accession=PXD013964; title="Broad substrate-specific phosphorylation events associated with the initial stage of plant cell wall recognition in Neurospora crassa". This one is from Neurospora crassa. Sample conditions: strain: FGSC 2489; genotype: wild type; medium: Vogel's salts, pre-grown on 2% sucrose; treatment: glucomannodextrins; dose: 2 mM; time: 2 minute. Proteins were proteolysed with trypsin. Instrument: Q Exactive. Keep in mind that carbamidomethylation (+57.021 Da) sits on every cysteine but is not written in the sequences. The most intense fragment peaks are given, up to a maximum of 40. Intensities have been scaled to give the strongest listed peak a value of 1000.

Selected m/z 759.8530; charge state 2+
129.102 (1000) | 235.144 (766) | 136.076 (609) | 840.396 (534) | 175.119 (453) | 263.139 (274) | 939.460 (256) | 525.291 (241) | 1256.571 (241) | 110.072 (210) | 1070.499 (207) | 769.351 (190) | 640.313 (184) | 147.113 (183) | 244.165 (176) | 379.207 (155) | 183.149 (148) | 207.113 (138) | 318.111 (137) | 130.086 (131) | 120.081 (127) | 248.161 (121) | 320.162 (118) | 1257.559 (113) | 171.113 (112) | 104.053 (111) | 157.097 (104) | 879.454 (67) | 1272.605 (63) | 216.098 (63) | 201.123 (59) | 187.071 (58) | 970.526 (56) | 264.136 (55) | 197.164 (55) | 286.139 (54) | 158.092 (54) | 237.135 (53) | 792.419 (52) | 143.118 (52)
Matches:
  YVGEMVAEDVNHR (prob. 99%)
Formula: C64H99N19O22S
Precursor error: -1.2 ppm
Matched intensity: 77%
Bond coverage: 9 of 12
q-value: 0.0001
From protein: Elongation factor 3 (NCU09903, Q7S0E4)
Position in protein: 406-418
Identified fragments: 104.053 [imm. M]; 110.072 [imm. H]; 129.102 [VG-CO internal]; 136.076 [imm. Y]; 143.118 [VA-CO internal]; 157.097 [VG internal]; 158.092 [y1-NH3]; 171.113 [VA internal]; 175.119 [y1]; 187.071 [GE internal]; 235.144 [a2]; 263.139 [b2]; 286.139 [VGE internal]; 318.111 [GEM internal]; 320.162 [b3]; 525.291 [y4]; 640.313 [y5]; 769.351 [y6]; 840.396 [y7]; 939.460 [y8]; 1070.499 [y9]; 1256.571 [y11]